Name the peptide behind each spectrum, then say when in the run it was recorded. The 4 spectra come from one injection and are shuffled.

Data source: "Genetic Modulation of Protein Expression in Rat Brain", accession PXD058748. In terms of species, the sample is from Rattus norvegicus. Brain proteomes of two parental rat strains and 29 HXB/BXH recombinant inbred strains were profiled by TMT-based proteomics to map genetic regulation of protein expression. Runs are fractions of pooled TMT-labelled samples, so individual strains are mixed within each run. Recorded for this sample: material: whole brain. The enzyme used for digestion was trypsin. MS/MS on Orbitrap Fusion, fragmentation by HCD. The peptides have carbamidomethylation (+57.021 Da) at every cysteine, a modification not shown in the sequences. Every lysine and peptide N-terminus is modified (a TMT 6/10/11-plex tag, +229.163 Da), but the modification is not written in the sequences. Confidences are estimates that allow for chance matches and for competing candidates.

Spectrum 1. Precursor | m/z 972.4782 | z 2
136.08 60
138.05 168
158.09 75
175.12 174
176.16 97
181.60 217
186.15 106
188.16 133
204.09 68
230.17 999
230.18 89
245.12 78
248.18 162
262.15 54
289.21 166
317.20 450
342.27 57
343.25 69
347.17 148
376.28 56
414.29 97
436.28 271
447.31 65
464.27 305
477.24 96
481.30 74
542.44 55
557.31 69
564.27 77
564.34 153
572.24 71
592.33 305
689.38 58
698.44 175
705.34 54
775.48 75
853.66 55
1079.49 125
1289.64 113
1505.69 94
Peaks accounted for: 230.17 intact tag, 317.20 b1, 464.27 b2, 592.33 b3, 436.28 a2, 175.12 y1, 289.21 a1, 564.34 a3, 477.24 y4, 245.12 y2-NH3, 564.27 y5, 158.09 y1-NH3, 136.08 immonium Y, 689.38 b4, 262.15 y2
First choice: SFQPLGPGYGM[Oxidation]SQSSR [0.98]
RT: 30.2 min

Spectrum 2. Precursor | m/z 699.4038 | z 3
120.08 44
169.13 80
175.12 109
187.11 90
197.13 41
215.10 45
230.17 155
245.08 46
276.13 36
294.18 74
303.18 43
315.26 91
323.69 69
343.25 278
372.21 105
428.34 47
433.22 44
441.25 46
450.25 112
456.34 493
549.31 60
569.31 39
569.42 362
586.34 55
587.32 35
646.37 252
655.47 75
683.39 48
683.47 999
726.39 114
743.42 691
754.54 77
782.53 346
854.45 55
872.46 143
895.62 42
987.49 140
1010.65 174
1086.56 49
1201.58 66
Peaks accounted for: 683.47 b4, 743.42 y6, 456.34 b2, 569.42 b3, 782.53 b5, 343.25 b1, 646.37 y5, 1010.65 b7, 230.17 intact tag, 872.46 y7, 987.49 y8, 726.39 y6-NH3, 450.25 y3, 175.12 y1, 372.21 y6++, 315.26 a1, 187.11 DV-CO internal, 169.13 PV-CO internal, 754.54 a5, 655.47 a4, 294.18 PPV internal, 323.69 y5++, 1201.58 y10, 549.31 y4, 854.45 y7-H2O, 1086.56 y9, 428.34 a2, 245.08 DE internal, 441.25 PPVF internal, 215.10 DV internal, 120.08 immonium F, 433.22 y3-NH3, 303.18 y2, 895.62 b6, 197.13 PV internal, 569.31 PPVFQ internal, 276.13 FQ internal
First choice: IIINVLDVDEPPVFQR [0.99]
RT: 62.6 min

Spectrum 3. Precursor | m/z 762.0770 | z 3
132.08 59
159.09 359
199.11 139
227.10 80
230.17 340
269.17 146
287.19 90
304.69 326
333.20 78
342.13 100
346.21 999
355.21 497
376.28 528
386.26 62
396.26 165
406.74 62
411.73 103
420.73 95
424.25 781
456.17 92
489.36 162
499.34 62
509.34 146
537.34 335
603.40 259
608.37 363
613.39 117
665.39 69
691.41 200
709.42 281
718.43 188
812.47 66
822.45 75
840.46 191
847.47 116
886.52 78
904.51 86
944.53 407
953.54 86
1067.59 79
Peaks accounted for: 346.21 b5-H2O++, 424.25 b2, 376.28 y1, 355.21 b5++, 944.53 y6, 608.37 b4, 159.09 immonium W, 230.17 intact tag, 537.34 b3, 304.69 b4++, 709.42 b5, 603.40 y3, 691.41 b5-H2O, 840.46 b6, 718.43 y4, 396.26 a2, 489.36 y2, 269.17 b3++, 509.34 a3, 199.11 PE-CO internal, 847.47 y5, 411.73 b6-H2O++, 342.13 PED internal, 420.73 b6++, 456.17 PEDN internal, 287.19 b1, 953.54 b7, 227.10 PE internal, 1067.59 b8, 822.45 b6-H2O, 812.47 a6
First choice: GHIATMLNSWPEDNIK [0.99]
RT: 42.7 min

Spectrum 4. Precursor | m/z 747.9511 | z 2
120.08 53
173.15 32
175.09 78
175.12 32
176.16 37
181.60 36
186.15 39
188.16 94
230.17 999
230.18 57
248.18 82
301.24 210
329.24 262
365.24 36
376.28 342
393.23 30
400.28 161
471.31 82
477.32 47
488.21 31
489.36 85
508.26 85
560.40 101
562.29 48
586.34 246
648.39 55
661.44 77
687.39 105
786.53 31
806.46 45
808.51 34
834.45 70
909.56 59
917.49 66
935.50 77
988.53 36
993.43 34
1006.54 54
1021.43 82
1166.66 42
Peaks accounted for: 230.17 intact tag, 376.28 y1, 329.24 b1, 586.34 b4, 301.24 a1, 400.28 b2, 687.39 b5, 560.40 y3, 489.36 y2, 471.31 b3, 935.50 b7, 661.44 y4, 834.45 b6, 917.49 b7-H2O, 909.56 y6, 1006.54 b8, 120.08 immonium F, 806.46 a6, 1166.66 y9, 988.53 b8-H2O, 808.51 y5
First choice: VAADTFTALK [0.99]
RT: 39.4 min